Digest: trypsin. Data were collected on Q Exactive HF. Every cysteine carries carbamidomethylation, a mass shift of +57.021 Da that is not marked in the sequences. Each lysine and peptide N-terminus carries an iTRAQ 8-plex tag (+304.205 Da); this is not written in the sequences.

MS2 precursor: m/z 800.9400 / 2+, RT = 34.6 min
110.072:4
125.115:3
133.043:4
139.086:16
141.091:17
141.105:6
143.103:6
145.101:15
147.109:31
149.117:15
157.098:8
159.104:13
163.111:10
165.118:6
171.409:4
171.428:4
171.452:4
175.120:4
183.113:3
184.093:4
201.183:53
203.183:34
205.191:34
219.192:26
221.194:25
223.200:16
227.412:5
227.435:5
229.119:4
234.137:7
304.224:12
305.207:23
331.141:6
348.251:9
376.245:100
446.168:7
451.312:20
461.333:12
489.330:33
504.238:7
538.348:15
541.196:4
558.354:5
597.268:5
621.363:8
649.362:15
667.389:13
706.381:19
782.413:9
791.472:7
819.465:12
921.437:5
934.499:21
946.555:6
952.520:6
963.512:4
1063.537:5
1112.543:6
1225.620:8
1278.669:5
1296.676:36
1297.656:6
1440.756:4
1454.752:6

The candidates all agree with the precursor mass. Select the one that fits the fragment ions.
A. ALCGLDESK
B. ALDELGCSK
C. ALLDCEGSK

Candidate A. Ion types: b and y; matched: 14 for A, 7 for B and 7 for C.

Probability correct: 99%
Fragment matches:
- imm C(cam), 133.043
- internal LCG, 331.141
- a1, 348.251
- b1, 376.245
- internal CGLD, 446.168
- y1, 451.312
- a2, 461.333
- b2, 489.330
- y2, 538.348
- a3, 621.363
- b3, 649.362
- y3, 667.389
- b4, 706.381
- y4, 782.413
- a5, 791.472
- b5, 819.465
- b6, 934.499
- y6, 952.520
- b7, 1063.537
- y7, 1112.543
- y8, 1225.620